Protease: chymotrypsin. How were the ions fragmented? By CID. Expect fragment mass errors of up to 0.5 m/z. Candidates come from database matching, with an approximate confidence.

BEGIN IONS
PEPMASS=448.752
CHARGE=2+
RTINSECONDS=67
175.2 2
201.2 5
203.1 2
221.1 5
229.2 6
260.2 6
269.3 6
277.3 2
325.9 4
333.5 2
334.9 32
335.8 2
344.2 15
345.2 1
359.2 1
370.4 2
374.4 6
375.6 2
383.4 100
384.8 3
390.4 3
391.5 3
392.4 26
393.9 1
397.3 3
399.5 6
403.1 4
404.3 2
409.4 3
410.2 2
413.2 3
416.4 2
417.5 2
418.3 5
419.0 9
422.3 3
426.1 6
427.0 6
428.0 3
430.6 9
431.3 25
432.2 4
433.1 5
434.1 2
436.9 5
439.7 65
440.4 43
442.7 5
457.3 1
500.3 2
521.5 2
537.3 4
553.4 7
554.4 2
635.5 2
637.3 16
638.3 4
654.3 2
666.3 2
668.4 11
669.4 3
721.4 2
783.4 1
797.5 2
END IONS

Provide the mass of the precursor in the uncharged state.
(m/z − 1.00728) × 2 = 895.489 Da.

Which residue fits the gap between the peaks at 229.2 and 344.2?
Measured gap 115.0 versus residue mass 115.0: a match to aspartate (D).

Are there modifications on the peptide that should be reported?
No, none.

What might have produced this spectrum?
VEDRHKL
Estimated confidence: 0.99

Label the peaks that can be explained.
[(260.2, "y2"), (397.3, "y3"), (553.4, "y4"), (668.4, "y5"), (334.9, "y5++"), (229.2, "b2"), (344.2, "b3"), (500.3, "b4"), (637.3, "b5"), (383.4, "b6++"), (201.2, "a2"), (439.7, "precursor-H2O++"), (554.4, "y4 iso1"), (638.3, "b5 iso1"), (669.4, "y5 iso1")]

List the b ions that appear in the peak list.
b2, b3, b4, b5 and b6.

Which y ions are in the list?
y2, y3, y4 and y5.